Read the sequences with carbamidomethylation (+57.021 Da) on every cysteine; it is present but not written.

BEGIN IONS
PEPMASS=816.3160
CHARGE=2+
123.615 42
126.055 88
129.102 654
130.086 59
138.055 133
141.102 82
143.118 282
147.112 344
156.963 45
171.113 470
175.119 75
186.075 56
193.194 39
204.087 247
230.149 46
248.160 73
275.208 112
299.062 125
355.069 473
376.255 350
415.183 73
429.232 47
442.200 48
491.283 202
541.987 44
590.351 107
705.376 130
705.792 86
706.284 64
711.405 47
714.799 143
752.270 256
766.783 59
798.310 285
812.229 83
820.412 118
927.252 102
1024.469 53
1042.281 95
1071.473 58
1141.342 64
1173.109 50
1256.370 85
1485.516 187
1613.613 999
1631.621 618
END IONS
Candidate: VAEDDEDDDVDTKK plus a calcium ion in place of two protons (+37.947 Da), site not determined
Confidence: 90%
Identified fragments:
y1	147.11
y2	275.21
y3	376.26
y4	491.28
y5	590.35
y6	705.38
y7	820.41
y13²⁺	766.78
b2	171.11
b4	415.18
b7	812.23
b8	927.25
b9	1042.28
b10	1141.34
b11	1256.37
b13	1485.52
y1-H2O	129.10
y1-NH3	130.09
a2	143.12
precursor	1631.62

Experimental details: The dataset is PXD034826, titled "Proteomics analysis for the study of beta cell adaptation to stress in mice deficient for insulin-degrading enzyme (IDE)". The origin of the sample is Mus musculus. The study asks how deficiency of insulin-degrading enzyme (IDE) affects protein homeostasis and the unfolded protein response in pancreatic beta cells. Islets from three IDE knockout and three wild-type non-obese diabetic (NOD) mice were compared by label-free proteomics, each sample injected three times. Recorded for this sample: strain: NOD; material: pancreatic islets. enzyme=trypsin. The peptides were measured on timsTOF. Peaks come from MaxQuant's processed lists, in which most multiply charged fragments are given as 1+.